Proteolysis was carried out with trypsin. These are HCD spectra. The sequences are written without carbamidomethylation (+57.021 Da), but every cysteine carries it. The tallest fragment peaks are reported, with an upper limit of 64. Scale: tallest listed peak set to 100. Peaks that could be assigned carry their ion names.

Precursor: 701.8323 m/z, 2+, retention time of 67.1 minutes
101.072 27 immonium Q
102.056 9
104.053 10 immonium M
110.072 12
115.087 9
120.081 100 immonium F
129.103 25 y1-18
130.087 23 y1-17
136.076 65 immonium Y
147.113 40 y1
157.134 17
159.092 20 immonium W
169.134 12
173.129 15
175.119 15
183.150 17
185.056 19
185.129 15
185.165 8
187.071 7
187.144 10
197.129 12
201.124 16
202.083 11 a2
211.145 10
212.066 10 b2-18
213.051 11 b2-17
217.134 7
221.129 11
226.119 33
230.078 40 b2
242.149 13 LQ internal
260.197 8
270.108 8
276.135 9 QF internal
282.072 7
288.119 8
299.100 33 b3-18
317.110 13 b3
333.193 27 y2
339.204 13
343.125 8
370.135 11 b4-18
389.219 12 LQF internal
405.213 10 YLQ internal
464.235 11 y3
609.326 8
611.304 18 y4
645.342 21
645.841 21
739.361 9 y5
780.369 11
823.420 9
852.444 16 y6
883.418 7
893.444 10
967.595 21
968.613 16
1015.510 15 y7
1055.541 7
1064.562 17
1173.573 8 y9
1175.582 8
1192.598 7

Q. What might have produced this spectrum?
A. DNSAYLQFMWK, probability 90%
Apparently also in the isolation window: IPQLQDVSDFLK/2 at m/z 701.88, with b2 211.15, y2 260.20, b3 339.20, y5 609.33, y7 823.42, y9 1064.56